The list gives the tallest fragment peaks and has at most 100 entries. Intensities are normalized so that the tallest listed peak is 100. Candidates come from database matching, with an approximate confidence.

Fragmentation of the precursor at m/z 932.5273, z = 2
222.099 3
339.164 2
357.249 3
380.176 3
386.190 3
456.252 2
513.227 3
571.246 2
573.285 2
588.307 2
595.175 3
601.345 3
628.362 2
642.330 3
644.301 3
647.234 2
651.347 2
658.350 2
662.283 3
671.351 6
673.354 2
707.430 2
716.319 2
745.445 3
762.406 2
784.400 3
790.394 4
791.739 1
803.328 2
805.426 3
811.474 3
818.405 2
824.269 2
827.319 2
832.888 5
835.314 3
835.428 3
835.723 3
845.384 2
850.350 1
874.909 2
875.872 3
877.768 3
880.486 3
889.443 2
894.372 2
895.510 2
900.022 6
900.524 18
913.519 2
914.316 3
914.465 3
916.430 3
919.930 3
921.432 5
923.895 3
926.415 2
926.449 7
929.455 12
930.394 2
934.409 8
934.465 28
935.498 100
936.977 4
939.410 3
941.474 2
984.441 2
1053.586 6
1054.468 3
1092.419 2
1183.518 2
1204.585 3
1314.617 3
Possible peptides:
1) KPSPIQM[Oxidation]AAIPLGLQQR, 60%
Assignments: [(601.345, "y5"), (811.474, "y7"), (900.524, "p-CH4SO^2"), (1053.586, "b10")]

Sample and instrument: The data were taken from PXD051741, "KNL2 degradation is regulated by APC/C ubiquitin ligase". Source organism: Arabidopsis thaliana. The sample: extract: IgG bead affinity purification, in-gel tryptic digest. Peptides were generated by digestion with trypsin. Instrument = maXis.